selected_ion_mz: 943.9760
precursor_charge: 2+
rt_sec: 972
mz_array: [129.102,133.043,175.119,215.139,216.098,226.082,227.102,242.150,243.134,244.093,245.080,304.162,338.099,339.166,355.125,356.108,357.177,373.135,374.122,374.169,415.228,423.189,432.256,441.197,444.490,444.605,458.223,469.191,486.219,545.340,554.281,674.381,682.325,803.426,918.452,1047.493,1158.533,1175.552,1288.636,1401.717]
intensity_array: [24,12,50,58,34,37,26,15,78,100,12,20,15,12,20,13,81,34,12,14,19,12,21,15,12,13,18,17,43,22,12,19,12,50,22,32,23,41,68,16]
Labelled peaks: 175.12 [y1]; 215.14 [a2]; 216.10 [internal-EN-CO]; 226.08 [internal-EN-H2O]; 242.15 [internal-LQ]; 243.13 [b2]; 244.09 [internal-EN]; 304.16 [y2]; 339.17 [b3-H2O]; 355.13 [internal-ENE-H2O]; 356.11 [internal-EDE-H2O]; 357.18 [b3]; 373.14 [internal-ENE]; 374.12 [internal-EDE]; 415.23 [y3-NH3]; 432.26 [y3]; 458.22 [a4]; 469.19 [b4-NH3]; 486.22 [b4]; 545.34 [y4]; 674.38 [y5]; 803.43 [y6]; 918.45 [y7]; 1047.49 [y8]; 1158.53 [y9-NH3]; 1175.55 [y9]; 1288.64 [y10]; 1401.72 [y11]
Proposed peptides: {"LENEILQEDEEIKER": "99%"}
Calculated monoisotopic mass: 1885.9269 Da; Precursor error: +5.6 ppm; Bonds covered: 13 of 14; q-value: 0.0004; Order not fixed by the main ion series: L1-E2

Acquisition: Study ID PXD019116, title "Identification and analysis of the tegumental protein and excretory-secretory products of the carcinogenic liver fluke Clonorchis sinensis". Species in the dataset: Rattus norvegicus and Clonorchis sinensis. Sample conditions: time: adult stage. Proteins were proteolysed with trypsin. The data come from LTQ Orbitrap Elite.